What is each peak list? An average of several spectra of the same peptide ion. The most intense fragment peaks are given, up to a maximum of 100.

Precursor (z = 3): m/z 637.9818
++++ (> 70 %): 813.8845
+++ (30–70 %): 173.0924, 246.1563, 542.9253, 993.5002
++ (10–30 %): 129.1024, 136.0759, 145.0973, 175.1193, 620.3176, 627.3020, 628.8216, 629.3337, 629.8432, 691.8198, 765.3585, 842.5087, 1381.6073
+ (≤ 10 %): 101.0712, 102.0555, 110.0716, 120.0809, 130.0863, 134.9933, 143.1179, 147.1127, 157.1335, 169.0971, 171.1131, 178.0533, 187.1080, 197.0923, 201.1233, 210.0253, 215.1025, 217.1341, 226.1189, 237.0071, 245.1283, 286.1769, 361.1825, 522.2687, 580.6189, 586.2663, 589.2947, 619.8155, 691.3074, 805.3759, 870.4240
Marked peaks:
y1 +R: 175.1193
y2 +A: 246.1563
y3 +D: 361.1825
y5 +LD: 589.2947
y11(2+): 627.3020
y12(2+) +E: 691.8198
y13(2+) +F: 765.3585
y14(2+) +P: 813.8845
y14(3+): 542.9253
y15(2+) +I: 870.4240
y15(3+): 580.6189
b2 +TA: 173.0924
b3 +I: 286.1769
y14-NH3(2+): 805.3759
a2: 145.0973
int PF-CO: 217.1341
int PF: 245.1283
E immonium: 102.0555
H immonium: 110.0716
F immonium: 120.0809
Match: TAIPFEGERHNALDDAR, almost certain
Modified residues: none
Elemental formula: C81H126N26O28
Monoisotopic mass: 1910.9235 Da
Bonds covered: 9 of 16
Residues the ladder does not order: T1-A2, G7-A12, L13-D14

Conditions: Taxon: Escherichia coli. Fragmentation used: HCD.